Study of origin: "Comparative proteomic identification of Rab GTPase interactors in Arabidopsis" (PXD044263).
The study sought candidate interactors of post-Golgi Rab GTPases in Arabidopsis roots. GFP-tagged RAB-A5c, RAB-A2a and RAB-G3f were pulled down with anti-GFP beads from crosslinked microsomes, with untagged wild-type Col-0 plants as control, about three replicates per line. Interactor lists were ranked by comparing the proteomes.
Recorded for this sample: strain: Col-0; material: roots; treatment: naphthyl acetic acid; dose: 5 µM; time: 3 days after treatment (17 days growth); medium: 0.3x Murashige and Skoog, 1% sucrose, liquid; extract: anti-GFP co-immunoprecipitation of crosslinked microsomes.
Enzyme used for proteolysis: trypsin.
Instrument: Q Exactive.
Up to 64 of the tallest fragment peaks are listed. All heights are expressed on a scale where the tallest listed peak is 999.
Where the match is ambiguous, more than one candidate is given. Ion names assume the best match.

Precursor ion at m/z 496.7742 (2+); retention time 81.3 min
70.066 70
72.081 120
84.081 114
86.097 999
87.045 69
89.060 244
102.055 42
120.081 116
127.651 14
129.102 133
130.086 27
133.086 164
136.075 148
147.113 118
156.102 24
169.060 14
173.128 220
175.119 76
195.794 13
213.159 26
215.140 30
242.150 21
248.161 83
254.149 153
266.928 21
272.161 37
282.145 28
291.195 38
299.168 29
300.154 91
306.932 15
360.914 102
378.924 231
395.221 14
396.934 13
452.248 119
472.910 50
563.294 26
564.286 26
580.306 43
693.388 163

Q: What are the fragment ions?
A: imm K-NH3 84.08 | imm L/I 86.10 | imm F 120.08 | y(1)-H2O 129.10 | y(1)-NH3 130.09 | y(1) 147.11 | b(2)-H2O 169.06 | int(LQ) 242.15 | y(2) 248.16 | a(3) 272.16 | b(3)-H2O 282.15 | int(LQG) 299.17 | b(3) 300.15 | y(3) 395.22 | y(4) 452.25 | y(5) 580.31 | y(6) 693.39

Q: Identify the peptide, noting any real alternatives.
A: (+42.01)-GSLLQGFTK
Conf.: 99%
Alternative assignments: nothing close

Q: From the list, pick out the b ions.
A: b3.

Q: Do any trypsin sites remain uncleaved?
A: No.

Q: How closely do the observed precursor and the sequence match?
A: Theory gives m/z 496.7742; the error is then 0.0 ppm.

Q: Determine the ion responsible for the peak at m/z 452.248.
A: You are looking at y(4) at m/z 452.248, which corresponds to the last 4 residues (GFTK), charge 1+.